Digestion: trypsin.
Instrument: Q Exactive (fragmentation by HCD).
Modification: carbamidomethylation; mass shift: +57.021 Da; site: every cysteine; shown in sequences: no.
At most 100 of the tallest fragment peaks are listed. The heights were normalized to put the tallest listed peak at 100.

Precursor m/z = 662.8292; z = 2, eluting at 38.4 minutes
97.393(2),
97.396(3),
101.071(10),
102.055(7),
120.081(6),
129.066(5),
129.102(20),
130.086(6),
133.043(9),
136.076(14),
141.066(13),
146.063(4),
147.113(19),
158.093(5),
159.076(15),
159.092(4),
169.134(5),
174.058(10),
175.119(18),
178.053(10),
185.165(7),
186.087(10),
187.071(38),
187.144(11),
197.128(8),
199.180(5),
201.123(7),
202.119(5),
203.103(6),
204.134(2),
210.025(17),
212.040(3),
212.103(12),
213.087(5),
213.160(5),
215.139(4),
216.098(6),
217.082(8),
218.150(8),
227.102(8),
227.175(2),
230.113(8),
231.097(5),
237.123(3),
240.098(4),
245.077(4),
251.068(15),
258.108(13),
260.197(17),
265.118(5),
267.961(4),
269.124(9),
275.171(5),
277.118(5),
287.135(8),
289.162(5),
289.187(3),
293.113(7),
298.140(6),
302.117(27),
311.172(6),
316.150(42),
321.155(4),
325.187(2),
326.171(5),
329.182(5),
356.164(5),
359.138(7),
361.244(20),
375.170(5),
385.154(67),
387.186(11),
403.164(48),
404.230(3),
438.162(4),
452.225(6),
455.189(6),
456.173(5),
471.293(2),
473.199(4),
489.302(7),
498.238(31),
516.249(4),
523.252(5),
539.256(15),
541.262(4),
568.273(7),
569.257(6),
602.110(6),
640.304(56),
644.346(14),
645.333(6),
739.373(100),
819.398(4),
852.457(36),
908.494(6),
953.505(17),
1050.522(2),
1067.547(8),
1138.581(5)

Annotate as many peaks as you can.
{"immonium E": 102.055, "immonium Y": 136.076, "y1-NH3": 158.093, "a2": 159.076, "y1": 175.119, "b2": 187.071, "a3": 230.113, "b3-H2O": 240.098, "b3": 258.108, "internal ANT-H2O": 269.124, "internal ANT": 287.135, "y2": 289.162, "internal NTI-H2O": 311.172, "internal NTI": 329.182, "y3": 452.225, "b5-H2O": 455.189, "b5-NH3": 456.173, "b5": 473.199, "y4": 539.256, "b6-H2O": 568.273, "b6-NH3": 569.257, "y5": 640.304, "y6": 739.373, "y7": 852.457, "y8": 953.505, "y9-NH3": 1050.522, "y9": 1067.547, "y10": 1138.581}

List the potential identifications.
GEANTIVTSYNR - 99%

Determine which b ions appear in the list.
b2, b3 and b5.